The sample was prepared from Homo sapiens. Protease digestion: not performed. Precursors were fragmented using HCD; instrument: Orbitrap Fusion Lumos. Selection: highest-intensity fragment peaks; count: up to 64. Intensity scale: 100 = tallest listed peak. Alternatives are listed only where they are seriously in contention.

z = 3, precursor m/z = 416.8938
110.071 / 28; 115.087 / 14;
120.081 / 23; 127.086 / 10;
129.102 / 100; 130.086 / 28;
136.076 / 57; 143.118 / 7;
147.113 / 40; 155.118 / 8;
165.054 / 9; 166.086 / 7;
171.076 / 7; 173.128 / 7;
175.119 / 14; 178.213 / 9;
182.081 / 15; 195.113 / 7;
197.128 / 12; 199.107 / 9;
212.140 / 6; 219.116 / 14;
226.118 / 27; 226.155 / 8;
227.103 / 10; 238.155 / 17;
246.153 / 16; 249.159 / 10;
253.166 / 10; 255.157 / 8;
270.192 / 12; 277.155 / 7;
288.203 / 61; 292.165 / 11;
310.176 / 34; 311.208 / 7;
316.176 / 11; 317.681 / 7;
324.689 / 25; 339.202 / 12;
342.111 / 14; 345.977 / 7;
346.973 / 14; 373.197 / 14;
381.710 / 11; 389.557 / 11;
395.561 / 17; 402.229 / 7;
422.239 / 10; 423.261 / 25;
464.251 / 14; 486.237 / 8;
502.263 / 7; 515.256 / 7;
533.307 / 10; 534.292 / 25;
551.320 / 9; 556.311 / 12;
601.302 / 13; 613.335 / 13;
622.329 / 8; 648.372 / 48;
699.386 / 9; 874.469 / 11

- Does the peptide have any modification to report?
  Yes, report oxidation on M1.

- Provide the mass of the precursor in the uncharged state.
  1247.660 Da, which is the difference m/z − 1.00728 multiplied by 3.

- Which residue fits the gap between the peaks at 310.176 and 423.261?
  Delta = 113.085; match: leucine or isoleucine (L/I) (residue mass 113.084).

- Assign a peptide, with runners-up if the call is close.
    M(ox)VKPEPQIYK	99%

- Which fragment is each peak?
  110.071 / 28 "?"; 115.087 / 14 "?";
120.081 / 23 "?"; 127.086 / 10 "?";
129.102 / 100 "y1-H2O+"; 130.086 / 28 "y1-NH3+";
136.076 / 57 "imm. Y"; 143.118 / 7 "?";
147.113 / 40 "y1+"; 155.118 / 8 "?";
165.054 / 9 "?"; 166.086 / 7 "?";
171.076 / 7 "?"; 173.128 / 7 "?";
175.119 / 14 "?"; 178.213 / 9 "?";
182.081 / 15 "?"; 195.113 / 7 "?";
197.128 / 12 "?"; 199.107 / 9 "?";
212.140 / 6 "?"; 219.116 / 14 "a2+";
226.118 / 27 "?"; 226.155 / 8 "?";
227.103 / 10 "?"; 238.155 / 17 "?";
246.153 / 16 "?"; 249.159 / 10 "?";
253.166 / 10 "?"; 255.157 / 8 "?";
270.192 / 12 "?"; 277.155 / 7 "?";
288.203 / 61 "?"; 292.165 / 11 "y2-H2O+";
310.176 / 34 "y2+"; 311.208 / 7 "b3-CH4SO+";
316.176 / 11 "y5-NH3++"; 317.681 / 7 "?";
324.689 / 25 "y5++"; 339.202 / 12 "int PQI";
342.111 / 14 "?"; 345.977 / 7 "?";
346.973 / 14 "?"; 373.197 / 14 "?";
381.710 / 11 "?"; 389.557 / 11 "?";
395.561 / 17 "precursor-CH4SO+++"; 402.229 / 7 "?";
422.239 / 10 "?"; 423.261 / 25 "y3+";
464.251 / 14 "?"; 486.237 / 8 "?";
502.263 / 7 "int PQIY"; 515.256 / 7 "?";
533.307 / 10 "y4-H2O+"; 534.292 / 25 "y4-NH3+";
551.320 / 9 "y4+"; 556.311 / 12 "?";
601.302 / 13 "b5+"; 613.335 / 13 "?";
622.329 / 8 "?"; 648.372 / 48 "y5+";
699.386 / 9 "?"; 874.469 / 11 "y7+"

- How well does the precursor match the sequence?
  The m/z should be 416.8934 in theory, so the error is +0.9 ppm.

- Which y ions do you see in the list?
  y1, y2, y3, y4, y5 and y7.

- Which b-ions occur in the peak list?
  b5.

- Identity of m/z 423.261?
  The m/z 423.261 peak is y3+, meaning the last 3 residues (IYK), charge 1+.